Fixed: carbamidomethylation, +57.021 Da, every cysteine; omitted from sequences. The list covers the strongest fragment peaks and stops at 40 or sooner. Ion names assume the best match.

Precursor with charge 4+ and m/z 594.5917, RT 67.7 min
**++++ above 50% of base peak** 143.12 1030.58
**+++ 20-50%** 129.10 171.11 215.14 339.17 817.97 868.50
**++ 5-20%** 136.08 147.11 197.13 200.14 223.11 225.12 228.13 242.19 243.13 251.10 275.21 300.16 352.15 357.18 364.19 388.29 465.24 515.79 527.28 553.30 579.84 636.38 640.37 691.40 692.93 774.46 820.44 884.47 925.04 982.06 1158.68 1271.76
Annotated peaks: {"147.11": "y1", "275.21": "y2", "388.29": "y3", "691.40": "y6", "820.44": "y7", "1030.58": "y9", "515.79": "y9²⁺", "1158.68": "y10", "579.84": "y10²⁺", "1271.76": "y11", "636.38": "y11²⁺", "692.93": "y12²⁺", "774.46": "y13²⁺", "817.97": "y14²⁺", "868.50": "y15²⁺", "925.04": "y16²⁺", "982.06": "y17²⁺", "171.11": "b2", "300.16": "b3", "527.28": "b5", "640.37": "b6", "129.10": "y1-H2O", "143.12": "a2", "197.13": "int. LT-H2O", "200.14": "int. LN-CO", "215.14": "int. LT", "223.11": "int. SY-CO", "225.12": "int. EL-H2O", "228.13": "int. LN", "242.19": "int. LK", "243.13": "int. EL", "251.10": "int. SY", "339.17": "int. ELN-H2O", "352.15": "int. TSY", "357.18": "int. ELN", "364.19": "int. SYI", "465.24": "int. LTSY", "136.08": "imm(Y)"}
Sequence: AVELNLTSYILKPIETSDLKK 0.99
Modifications: none; Molecular formula: C108H183N25O34; Backbone bonds with an ion: 16 of 20; Protein match: Two-component response regulator (SMUL_1539, A0AA86AM61); Species: Sulfurospirillum multivorans; Measured neutral mass: 2374.338 Da; Residues the ladder does not order: A1-V2, P13-I14, T16-D18

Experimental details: Species in the dataset: Sulfurospirillum multivorans and Sulfurospirillum cavolei NBRC 109482. The sample: material: cells; extract: crude extract, short SDS gel cleanup. Protein digestion was performed with trypsin. Fragment spectra were generated by HCD and measured on Orbitrap Fusion.